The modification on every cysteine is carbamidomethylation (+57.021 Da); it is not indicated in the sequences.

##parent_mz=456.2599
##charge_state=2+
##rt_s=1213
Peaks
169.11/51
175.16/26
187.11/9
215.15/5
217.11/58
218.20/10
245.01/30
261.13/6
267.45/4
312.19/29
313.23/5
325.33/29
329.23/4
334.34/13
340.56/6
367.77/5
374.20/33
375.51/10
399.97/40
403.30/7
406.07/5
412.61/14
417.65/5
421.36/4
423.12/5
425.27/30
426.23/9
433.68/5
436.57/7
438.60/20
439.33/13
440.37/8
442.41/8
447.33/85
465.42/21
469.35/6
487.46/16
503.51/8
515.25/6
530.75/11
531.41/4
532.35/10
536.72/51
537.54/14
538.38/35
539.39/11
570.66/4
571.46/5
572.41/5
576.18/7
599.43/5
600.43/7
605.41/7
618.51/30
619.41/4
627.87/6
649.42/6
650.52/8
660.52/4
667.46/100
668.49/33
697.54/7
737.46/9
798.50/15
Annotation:
- 175.16: y1
- 312.19: y2
- 425.27: y3
- 538.38: y4
- 667.46: y5
- 334.34: y5 2+
- 798.50: y6
- 399.97: y6 2+
- 374.20: b3
- 600.43: b5
- 737.46: b6
- 649.42: y5-H2O
- 325.33: y5-H2O 2+
- 469.35: b4-H2O
- 217.11: a2
- 572.41: a5
- 447.33: parent-H2O 2+
- 426.23: y3 isotope
- 539.39: y4 isotope
- 668.49: y5 isotope
Assignment: LMELLHR (confidence 99%)
Modified residues: none | Formula: C40H70N12O10S | Calculated monoisotopic mass: 910.5059 Da | Error: -0.7 ppm | Cleavages seen: 6 of 6 | Source protein: DUF4460 domain-containing protein (Tb09.160.1280, Q38FQ8) | Organism: Trypanosoma brucei | Measured neutral mass: 910.505 Da

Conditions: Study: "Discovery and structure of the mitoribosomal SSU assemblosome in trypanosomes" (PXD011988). Sample source (organism): Trypanosoma brucei brucei TREU927. Affinity-purified small subunit assembly intermediate of the Trypanosoma brucei mitochondrial ribosome was analysed by LC-MS/MS to inventory mitoribosomal proteins and maturation factors. The inventory supported a cryo-EM structure. No comparison groups are designed. The sample: strain: TREU927; material: affinity-purified mitoribosomal small subunit assembly intermediate. Cleaved with trypsin. Instrument used: LTQ Orbitrap Elite. The fragment scans are low resolution (about ±0.5 m/z).